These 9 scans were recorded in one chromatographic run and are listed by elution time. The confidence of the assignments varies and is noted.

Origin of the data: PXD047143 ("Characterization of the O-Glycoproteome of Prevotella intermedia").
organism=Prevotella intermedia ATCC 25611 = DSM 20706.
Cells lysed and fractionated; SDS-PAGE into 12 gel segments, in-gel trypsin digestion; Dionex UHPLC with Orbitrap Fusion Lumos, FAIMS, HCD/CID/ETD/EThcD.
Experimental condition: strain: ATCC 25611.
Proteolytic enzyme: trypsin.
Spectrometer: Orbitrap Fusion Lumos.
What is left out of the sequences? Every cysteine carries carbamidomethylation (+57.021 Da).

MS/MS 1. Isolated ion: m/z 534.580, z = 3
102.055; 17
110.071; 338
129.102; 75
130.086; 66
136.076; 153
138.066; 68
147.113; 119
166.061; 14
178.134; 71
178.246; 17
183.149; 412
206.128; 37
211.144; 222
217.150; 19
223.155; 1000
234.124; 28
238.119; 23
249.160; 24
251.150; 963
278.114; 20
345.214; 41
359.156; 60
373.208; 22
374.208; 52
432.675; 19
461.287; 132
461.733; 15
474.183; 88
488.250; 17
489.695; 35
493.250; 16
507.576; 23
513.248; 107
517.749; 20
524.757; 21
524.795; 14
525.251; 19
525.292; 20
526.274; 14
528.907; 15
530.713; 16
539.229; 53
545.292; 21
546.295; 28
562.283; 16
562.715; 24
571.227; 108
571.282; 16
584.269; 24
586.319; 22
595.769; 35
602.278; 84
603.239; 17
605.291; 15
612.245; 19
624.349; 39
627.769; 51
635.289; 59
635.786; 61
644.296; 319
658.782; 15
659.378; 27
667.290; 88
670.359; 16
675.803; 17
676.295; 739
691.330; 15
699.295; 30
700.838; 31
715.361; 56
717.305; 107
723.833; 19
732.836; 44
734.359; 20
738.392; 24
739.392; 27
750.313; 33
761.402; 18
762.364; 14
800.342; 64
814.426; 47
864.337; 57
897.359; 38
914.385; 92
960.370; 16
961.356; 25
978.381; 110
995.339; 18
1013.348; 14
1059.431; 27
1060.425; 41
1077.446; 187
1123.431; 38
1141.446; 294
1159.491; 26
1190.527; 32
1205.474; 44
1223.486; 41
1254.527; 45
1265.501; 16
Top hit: HLPIYNM[+15.9949]DKDN[-17.0265]DK, probability 0.75
Marked peaks: Imm-H (110.071) | y1-H2O (129.102) | y1-NH3 (130.086) | Imm-Y (136.076) | y1 (147.113) | LP-CO internal (183.149) | LP internal (211.144) | a2 (223.155) | b2 (251.150) | YN internal (278.114) | y3 (359.156) | PIY internal (374.208) | y7++ (432.675) | b4 (461.287) | y4 (474.183) | PIYN internal (488.250) | y8++ (489.695) | precursor-CH4SO+++ (513.248) | precursor-NH3+++ (528.907) | y9-CH4SO++ (539.229) | y9-NH3++ (562.715) | y9++ (571.227) | y5-H2O (584.269) | y10-CH4SO++ (595.769) | y5 (602.278) | b5 (624.349) | y10++ (627.769) | PIYNM[+15.9949] internal (635.289) | y11-CH4SO++ (644.296) | y11-H2O++ (667.290) | y11++ (676.295) | y6-H2O (699.295) | y12-CH4SO++ (700.838) | y6 (717.305) | y12-H2O++ (723.833) | y12++ (732.836) | b6 (738.392) | PIYNM[+15.9949]D internal (750.313) | y7-CH4SO (800.342) | y7 (864.337) | y8-CH4SO (914.385) | y8-H2O (960.370) | y8-NH3 (961.356) | y8 (978.381) | y9-CH4SO (1077.446) | y9-H2O (1123.431) | y9 (1141.446) | y10-CH4SO (1190.527) | y10 (1254.527)

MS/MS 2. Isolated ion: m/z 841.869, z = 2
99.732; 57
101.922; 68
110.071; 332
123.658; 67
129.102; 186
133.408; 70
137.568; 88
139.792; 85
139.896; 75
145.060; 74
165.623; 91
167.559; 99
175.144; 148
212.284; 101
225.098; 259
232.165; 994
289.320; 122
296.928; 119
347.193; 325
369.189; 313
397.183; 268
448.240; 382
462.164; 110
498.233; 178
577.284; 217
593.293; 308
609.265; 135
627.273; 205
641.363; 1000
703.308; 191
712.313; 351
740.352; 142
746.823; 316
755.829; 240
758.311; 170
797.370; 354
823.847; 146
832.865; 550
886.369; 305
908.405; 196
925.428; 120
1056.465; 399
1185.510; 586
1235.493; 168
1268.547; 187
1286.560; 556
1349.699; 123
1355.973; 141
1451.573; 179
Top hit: none found

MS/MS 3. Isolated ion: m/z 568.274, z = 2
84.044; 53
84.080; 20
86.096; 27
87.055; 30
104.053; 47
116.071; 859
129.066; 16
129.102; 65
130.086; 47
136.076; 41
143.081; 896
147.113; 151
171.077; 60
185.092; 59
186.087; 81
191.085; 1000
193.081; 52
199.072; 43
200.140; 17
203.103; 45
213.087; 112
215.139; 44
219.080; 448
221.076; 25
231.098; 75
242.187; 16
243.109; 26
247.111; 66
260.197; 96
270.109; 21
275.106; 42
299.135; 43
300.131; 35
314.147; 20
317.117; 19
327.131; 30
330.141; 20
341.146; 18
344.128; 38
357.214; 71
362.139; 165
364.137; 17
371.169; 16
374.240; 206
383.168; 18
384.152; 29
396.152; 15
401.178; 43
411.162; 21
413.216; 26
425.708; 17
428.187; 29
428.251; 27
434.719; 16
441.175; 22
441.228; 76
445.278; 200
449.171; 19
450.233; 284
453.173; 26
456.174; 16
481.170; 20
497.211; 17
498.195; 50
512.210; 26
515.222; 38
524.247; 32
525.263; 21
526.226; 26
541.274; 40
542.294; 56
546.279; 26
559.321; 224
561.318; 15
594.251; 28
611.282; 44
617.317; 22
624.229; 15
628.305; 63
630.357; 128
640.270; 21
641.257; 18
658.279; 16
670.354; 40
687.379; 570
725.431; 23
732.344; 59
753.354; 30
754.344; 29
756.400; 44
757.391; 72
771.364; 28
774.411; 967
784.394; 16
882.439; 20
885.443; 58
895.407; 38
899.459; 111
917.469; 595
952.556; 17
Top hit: SME[+14.0157]SGANANLK, probability 0.90
Mods: methylation on E3; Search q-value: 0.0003
Marked peaks: Imm-K-NH3 (84.080) | Imm-L/I (86.096) | Imm-N (87.055) | Imm-M (104.053) | GA internal (129.066) | y1-H2O (129.102) | y1-NH3 (130.086) | y1 (147.113) | AN internal (186.087) | a2 (191.085) | E[+14.0157]S-CO internal (203.103) | E[+14.0157]S-H2O internal (213.087) | b2 (219.080) | E[+14.0157]S internal (231.098) | y2-H2O (242.187) | GAN internal (243.109) | ME[+14.0157]-CO internal (247.111) | y2 (260.197) | ME[+14.0157] internal (275.106) | NAN internal (300.131) | GANA internal (314.147) | SGAN internal (330.141) | b3-H2O (344.128) | y3-NH3 (357.214) | b3 (362.139) | ANAN internal (371.169) | y3 (374.240) | NANL internal (413.216) | y4-NH3 (428.251) | y4 (445.278) | b4 (449.171) | y9-H2O++ (450.233) | y5-NH3 (542.294) | y5 (559.321) | y6 (630.357) | y7-NH3 (670.354) | y7 (687.379) | y8-H2O (756.400) | y8-NH3 (757.391) | y8 (774.411) | y9-H2O (899.459) | y9 (917.469)

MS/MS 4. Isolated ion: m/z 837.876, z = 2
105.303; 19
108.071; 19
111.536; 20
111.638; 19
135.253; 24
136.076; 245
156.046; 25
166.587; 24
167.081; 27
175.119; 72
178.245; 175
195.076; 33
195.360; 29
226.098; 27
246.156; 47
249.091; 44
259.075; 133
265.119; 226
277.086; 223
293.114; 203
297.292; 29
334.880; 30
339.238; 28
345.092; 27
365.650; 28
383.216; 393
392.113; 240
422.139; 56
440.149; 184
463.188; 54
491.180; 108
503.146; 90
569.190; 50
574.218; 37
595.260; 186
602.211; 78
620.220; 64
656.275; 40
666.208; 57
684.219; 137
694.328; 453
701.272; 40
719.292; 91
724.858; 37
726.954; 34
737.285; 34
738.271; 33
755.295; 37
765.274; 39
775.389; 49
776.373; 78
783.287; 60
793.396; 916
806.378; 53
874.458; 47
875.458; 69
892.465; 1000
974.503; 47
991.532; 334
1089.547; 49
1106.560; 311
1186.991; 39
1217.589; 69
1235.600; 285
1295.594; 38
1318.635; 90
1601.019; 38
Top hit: YEM[+15.9949]EDVVVVD[-18.0106]DHAR, probability 0.45 / YEM[+15.9949]EDVVVVDD[-18.0106]HAR, probability 0.45
The doubt is over which residue is modified.
Marked peaks under the best match: Imm-Y (136.076) | y1 (175.119) | y2 (246.156) | EM[+15.9949]-CO internal (249.091) | EM[+15.9949]-H2O internal (259.075) | a2 (265.119) | EM[+15.9949] internal (277.086) | b2 (293.114) | y3 (383.216) | M[+15.9949]ED internal (392.113) | b3-H2O (422.139) | b3 (440.149) | M[+15.9949]EDV internal (491.180) | b4 (569.190) | y5 (595.260) | b5-CH4SO (620.220) | b5-H2O (666.208) | b5 (684.219) | y6 (694.328) | b6-CH4SO (719.292) | a6 (755.295) | b6-H2O (765.274) | y7-H2O (775.389) | y7-NH3 (776.373) | b6 (783.287) | y7 (793.396) | y8-H2O (874.458) | y8 (892.465) | y9-NH3 (974.503) | y9 (991.532) | y10 (1106.560) | y11-H2O (1217.589) | y11 (1235.600) | y12-CH4SO (1318.635)

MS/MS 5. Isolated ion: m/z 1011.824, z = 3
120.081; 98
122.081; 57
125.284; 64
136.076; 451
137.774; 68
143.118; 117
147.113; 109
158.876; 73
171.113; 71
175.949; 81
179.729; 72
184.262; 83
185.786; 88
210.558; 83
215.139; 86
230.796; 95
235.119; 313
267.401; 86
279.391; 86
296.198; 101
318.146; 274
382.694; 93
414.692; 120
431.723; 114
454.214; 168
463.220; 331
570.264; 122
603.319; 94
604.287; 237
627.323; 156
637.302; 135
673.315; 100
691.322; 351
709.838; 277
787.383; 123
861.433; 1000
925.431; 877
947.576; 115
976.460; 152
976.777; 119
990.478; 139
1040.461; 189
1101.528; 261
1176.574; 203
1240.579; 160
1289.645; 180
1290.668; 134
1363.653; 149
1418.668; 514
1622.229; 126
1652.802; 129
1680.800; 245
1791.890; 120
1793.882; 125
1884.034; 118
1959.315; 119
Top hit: VW[+31.9898]AGNARPEYLEYVITVDPHSPNM[+15.9949]AR, probability 0.40
Marked peaks: Imm-Y (136.076) | IT internal (215.139) | PH internal (235.119) | b2 (318.146) | y7-CH4SO++ (382.694) | y7++ (414.692) | y8-H2O++ (454.214) | y8++ (463.220) | y10++ (570.264) | y5 (604.287) | y6-CH4SO (627.323) | y6-H2O (673.315) | y6 (691.322) | b12++ (709.838) | b7 (787.383) | y8-CH4SO (861.433) | y8 (925.431) | y9-CH4SO (976.460) | y9 (1040.461) | y11-CH4SO (1176.574) | y11 (1240.579) | b11 (1289.645) | b12 (1418.668) | a14 (1652.802) | b14 (1680.800) | b15 (1793.882)

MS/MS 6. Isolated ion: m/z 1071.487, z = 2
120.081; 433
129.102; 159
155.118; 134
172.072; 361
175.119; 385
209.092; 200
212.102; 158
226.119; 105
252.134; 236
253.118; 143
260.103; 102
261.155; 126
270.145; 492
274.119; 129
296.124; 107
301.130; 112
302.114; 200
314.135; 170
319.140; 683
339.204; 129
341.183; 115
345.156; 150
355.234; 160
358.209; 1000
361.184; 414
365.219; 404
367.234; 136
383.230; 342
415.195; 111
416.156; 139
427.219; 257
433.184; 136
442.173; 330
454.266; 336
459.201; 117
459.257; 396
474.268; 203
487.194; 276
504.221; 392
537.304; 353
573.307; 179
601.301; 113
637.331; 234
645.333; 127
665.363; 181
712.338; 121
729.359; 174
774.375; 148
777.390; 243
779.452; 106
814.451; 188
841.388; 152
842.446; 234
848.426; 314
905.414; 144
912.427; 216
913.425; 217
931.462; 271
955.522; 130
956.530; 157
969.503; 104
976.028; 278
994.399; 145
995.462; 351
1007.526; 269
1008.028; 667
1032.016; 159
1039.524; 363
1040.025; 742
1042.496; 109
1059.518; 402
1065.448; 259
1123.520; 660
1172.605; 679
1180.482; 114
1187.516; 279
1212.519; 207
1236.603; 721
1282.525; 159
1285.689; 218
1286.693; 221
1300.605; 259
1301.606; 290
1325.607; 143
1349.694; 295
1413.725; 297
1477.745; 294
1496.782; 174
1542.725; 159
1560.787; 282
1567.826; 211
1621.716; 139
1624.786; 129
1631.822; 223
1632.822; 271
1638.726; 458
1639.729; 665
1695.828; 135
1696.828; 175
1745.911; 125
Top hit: NGFNAPSELFCMEWTPNK, probability 0.90
Mods: only the fixed ones; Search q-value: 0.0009
Marked peaks: Imm-F (120.081) | y1-H2O (129.102) | b2 (172.072) | y2 (261.155) | PSE-H2O internal (296.124) | b3-H2O (301.130) | b3-NH3 (302.114) | PSE internal (314.135) | b3 (319.140) | y3-NH3 (341.183) | y3 (358.209) | b4-NH3 (416.156) | PSEL internal (427.219) | b4 (433.184) | y4 (459.257) | b5-NH3 (487.194) | b5 (504.221) | y5 (645.333) | y6 (774.375) | y7 (905.414) | b9-H2O (912.427) | b9-H2O M+1 (913.425) | y8 (1065.448) | y9 (1212.519) | y10 (1325.607) | y13-NH3 (1621.716) | y13 (1638.726) | y13 M+1 (1639.729)

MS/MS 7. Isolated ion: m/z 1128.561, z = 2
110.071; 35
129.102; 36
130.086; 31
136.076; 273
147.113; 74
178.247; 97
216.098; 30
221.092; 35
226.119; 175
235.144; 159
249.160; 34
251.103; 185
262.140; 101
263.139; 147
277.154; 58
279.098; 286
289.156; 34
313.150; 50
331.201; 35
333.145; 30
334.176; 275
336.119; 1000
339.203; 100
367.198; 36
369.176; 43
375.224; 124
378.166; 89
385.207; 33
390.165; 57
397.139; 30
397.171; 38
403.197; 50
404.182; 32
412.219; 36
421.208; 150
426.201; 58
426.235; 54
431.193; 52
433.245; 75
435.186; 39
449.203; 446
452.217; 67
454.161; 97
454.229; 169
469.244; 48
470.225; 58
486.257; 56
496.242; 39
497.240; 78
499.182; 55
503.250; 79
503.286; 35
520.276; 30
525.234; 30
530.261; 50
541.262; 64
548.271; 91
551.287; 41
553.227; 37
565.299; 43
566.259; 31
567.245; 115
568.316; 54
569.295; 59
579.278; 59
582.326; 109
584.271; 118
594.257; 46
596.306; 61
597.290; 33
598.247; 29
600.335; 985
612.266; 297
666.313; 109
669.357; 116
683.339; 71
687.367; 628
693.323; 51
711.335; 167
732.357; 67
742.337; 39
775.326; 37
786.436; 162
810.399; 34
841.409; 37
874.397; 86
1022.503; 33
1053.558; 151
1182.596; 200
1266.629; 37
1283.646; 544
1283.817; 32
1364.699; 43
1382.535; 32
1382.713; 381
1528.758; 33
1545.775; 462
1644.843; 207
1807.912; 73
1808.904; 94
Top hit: DYGLYVYVTED[-18.0106]GLVSPQIDK, probability 0.45 / DYGLYVYVTED[-18.0106]GIVSPQIDK, probability 0.45
These differ only by I and L, which have the same mass.
Marked peaks under the best match: y1-H2O (129.102) | y1-NH3 (130.086) | Imm-Y (136.076) | y1 (147.113) | YG internal (221.092) | PQ internal (226.119) | YV-CO internal (235.144) | LY-CO internal (249.160) | a2 (251.103) | y2 (262.140) | YV internal (263.139) | LY internal (277.154) | b2 (279.098) | SPQ internal (313.150) | YGL internal (334.176) | b3 (336.119) | PQI internal (339.203) | D[-18.0106]GLV internal (367.198) | y3 (375.224) | ED[-18.0106]GL internal (397.171) | VSPQ internal (412.219) | a4 (421.208) | YVY internal (426.201) | SPQI internal (426.235) | b4-H2O (431.193) | GLYV internal (433.245) | b4 (449.203) | PQID internal (454.229) | y4-NH3 (486.257) | YGLY internal (497.240) | y4 (503.286) | y5-H2O (582.326) | a5 (584.271) | b5-H2O (594.257) | y5 (600.335) | b5 (612.266) | y6-H2O (669.357) | a6 (683.339) | y6 (687.367) | b6-H2O (693.323) | b6 (711.335) | y7 (786.436) | b7 (874.397) | y10 (1053.558) | y11 (1182.596) | y12-NH3 (1266.629) | y12 (1283.646) | y13-H2O (1364.699) | y13 (1382.713) | y14-NH3 (1528.758) | y14 (1545.775) | y15 (1644.843) | y16 (1807.912) | y16 M+1 (1808.904)

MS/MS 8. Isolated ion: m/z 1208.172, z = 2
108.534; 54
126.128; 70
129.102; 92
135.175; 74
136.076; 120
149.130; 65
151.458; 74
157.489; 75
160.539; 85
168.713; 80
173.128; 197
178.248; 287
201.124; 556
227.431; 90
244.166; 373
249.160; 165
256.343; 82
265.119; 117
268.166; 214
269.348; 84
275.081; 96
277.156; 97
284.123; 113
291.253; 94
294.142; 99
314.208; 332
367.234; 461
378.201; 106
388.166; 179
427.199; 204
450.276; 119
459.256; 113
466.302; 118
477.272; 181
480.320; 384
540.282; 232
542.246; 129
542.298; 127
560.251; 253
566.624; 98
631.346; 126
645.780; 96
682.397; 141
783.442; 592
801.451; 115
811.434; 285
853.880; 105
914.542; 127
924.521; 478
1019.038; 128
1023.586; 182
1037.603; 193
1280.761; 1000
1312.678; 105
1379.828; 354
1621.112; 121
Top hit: TVLYTACNIVPAVVIW[+15.9949]ELLPK, probability 0.35
Marked peaks: y1-H2O (129.102) | Imm-Y (136.076) | a2 (173.128) | b2 (201.124) | y2 (244.166) | VPA internal (268.166) | b3 (314.208) | VPAV internal (367.234) | LYT internal (378.201) | CNI internal (388.166) | b4-H2O (459.256) | b4 (477.272) | PAVVI internal (480.320) | b6-H2O (631.346) | PAVVIW[+15.9949] internal (682.397) | y6-H2O (783.442) | y6 (801.451) | y7 (914.542) | y11 (1280.761) | y12 (1379.828)

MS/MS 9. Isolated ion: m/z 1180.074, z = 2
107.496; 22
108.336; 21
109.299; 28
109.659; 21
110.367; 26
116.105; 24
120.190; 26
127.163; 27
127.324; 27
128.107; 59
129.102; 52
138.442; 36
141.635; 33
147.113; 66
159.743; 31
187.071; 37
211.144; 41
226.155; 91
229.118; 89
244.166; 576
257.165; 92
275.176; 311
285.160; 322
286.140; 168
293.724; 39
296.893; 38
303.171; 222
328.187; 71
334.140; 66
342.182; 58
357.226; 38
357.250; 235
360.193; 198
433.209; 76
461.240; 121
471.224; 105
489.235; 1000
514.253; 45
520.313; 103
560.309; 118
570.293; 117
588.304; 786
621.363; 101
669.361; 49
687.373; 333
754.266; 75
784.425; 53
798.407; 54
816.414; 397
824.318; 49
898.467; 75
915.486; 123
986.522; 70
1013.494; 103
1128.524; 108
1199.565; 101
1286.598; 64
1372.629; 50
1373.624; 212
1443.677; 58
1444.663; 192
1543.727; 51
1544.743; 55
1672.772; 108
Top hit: [+42.0106]-LFGEVVEVASSADDNYTYLPK, probability 0.85
Mods: acetylation on the N-terminus; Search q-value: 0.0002
Marked peaks: a1 (128.107) | y1-H2O (129.102) | y1 (147.113) | GE internal (187.071) | LP internal (211.144) | y2-H2O (226.155) | EV internal (229.118) | y2 (244.166) | a2 (275.176) | b2-H2O (285.160) | GEV internal (286.140) | b2 (303.171) | EVV internal (328.187) | FGE internal (334.140) | b3-H2O (342.182) | y3 (357.250) | b3 (360.193) | FGEV internal (433.209) | a4 (461.240) | b4-H2O (471.224) | b4 (489.235) | y4 (520.313) | a5 (560.309) | b5-H2O (570.293) | b5 (588.304) | y5 (621.363) | b6-H2O (669.361) | b6 (687.373) | y6 (784.425) | b7-H2O (798.407) | b7 (816.414) | y7 (898.467) | b8 (915.486) | b9 (986.522) | y8 (1013.494) | y9 (1128.524) | y10 (1199.565) | y11 (1286.598) | y12 (1373.624) | b14-H2O (1443.677) | y13 (1444.663) | y14 (1543.727) | y14 M+1 (1544.743) | y15 (1672.772)